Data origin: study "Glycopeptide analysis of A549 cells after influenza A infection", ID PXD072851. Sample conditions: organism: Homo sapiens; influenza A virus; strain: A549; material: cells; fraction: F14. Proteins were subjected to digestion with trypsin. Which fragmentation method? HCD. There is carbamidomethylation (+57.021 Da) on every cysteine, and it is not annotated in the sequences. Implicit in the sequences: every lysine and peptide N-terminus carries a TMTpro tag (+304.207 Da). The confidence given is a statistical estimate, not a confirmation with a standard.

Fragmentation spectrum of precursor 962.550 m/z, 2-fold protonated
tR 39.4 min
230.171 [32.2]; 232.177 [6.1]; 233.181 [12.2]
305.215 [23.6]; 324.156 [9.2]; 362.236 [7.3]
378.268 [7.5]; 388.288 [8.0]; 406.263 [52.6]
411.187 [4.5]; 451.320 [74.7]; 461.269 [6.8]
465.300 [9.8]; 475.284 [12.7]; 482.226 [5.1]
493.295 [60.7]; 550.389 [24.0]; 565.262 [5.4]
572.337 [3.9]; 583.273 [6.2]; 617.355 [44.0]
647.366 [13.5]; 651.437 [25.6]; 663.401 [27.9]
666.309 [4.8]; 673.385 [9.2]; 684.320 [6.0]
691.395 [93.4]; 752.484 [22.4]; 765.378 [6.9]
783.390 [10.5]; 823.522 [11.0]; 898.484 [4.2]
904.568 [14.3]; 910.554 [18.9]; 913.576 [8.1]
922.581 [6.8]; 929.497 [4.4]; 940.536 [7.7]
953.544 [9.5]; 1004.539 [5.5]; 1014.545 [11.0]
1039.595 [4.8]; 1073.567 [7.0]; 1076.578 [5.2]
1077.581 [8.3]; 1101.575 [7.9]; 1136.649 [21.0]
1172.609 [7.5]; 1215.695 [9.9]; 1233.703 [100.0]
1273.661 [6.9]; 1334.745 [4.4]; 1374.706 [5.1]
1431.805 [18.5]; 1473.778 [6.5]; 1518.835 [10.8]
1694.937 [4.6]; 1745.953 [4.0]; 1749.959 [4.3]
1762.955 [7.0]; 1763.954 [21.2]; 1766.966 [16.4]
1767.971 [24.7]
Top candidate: TSPTPPESATTVK (confidence 99%)
Chemical formula: C72[13C]14H144N16[15N]4O28
Calculated monoisotopic mass: 1923.0810 Da
Intensity explained: 74%
From protein: Cytospin-B (SPECC1, Q5M775)
Position in protein: 809-821
Neutral mass: 1923.085 Da
Peak identities:
- 451.32: y(1)
- 550.39: y(2)
- 651.44: y(3)
- 752.48: y(4)
- 823.52: y(5)
- 910.55: y(6)
- 1039.60: y(7)
- 1136.65: y(8)
- 1233.70: y(9)
- 617.36: y(9)++
- 1334.75: y(10)
- 1431.81: y(11)
- 1518.84: y(12)
- 406.26: b(1)
- 493.30: b(2)
- 691.40: b(4)
- 1014.55: b(7)
- 1101.58: b(8)
- 1172.61: b(9)
- 1273.66: b(10)
- 1374.71: b(11)
- 1473.78: b(12)
- 1215.70: y(9)-H2O
- 475.28: b(2)-H2O
- 572.34: b(3)-H2O
- 673.39: b(4)-H2O
- 378.27: a(1)
- 465.30: a(2)
- 663.40: a(4)
- 953.54: p-H2O++
- 324.16: internal-PPE
- 411.19: internal-PPES
- 482.23: internal-PPESA
- 583.27: internal-PPESAT
- 305.22: tag ion